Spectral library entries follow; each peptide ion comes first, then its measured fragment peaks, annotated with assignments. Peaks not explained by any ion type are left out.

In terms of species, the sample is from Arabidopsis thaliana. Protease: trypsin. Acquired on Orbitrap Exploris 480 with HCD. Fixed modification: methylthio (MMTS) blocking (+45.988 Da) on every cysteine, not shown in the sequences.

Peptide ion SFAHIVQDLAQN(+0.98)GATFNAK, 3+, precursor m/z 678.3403
120.081 21 imm(F)
129.103 21 y1-H2O
147.114 14 y1
185.166 34 int(IV-CO)
207.114 20 a2
213.161 23 int(IV)
244.094 15 int(QD)
315.168 11 y3-NH3
332.195 20 y3
443.205 29 b4
449.725 32 b8(2+)
467.228 22 y9-H2O(2+)
479.262 38 y4
528.297 14 a5
556.290 41 b5
580.313 20 y5
651.348 11 y6
655.358 41 b6
708.370 19 y7
783.414 17 b7
806.371 13 y8-NH3
823.399 73 y8
898.446 100 b8
934.430 35 y9-NH3
951.457 27 y9
1011.532 25 b9
1022.497 23 y10
Match probability: 99%